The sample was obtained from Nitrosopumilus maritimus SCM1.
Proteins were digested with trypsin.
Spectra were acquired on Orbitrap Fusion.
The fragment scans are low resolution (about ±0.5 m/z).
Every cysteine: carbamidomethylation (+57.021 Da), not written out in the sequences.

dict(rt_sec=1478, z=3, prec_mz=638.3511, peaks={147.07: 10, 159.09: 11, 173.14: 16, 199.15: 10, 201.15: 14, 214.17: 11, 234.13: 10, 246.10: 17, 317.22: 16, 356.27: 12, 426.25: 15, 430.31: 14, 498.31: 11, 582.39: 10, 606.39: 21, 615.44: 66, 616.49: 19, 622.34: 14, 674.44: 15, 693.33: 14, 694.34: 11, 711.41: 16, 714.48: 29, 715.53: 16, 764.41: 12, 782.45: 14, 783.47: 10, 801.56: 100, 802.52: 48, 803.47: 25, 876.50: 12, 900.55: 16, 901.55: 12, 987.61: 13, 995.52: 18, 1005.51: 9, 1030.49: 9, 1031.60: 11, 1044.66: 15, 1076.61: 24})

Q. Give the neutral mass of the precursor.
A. Applying (m/z − 1.00728) × 3 yields 1912.031 Da.

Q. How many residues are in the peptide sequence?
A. Residues: 20.

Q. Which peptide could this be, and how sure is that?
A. EAKDPVAASGSVSVGQIGLK
Est. probability: 0.99

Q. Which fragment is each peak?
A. {"y(1)": 147.07, "y(3)": 317.22, "y(4)": 430.31, "y(6)": 615.44, "y(7)": 714.48, "y(8)": 801.56, "y(9)": 900.55, "y(10)": 987.61, "y(11)": 1044.66, "b(2)": 201.15, "b(7)": 711.41, "b(7)²⁺": 356.27, "b(8)": 782.45, "b(4)-H2O": 426.25, "b(6)-H2O": 622.34, "b(7)-H2O": 693.33, "b(8)-H2O": 764.41, "b(11)-H2O": 995.52, "b(11)-H2O²⁺": 498.31, "a(2)": 173.14, "y(6) 13C": 616.49, "y(7) 13C": 715.53, "y(8) 13C": 802.52, "y(9) 13C": 901.55}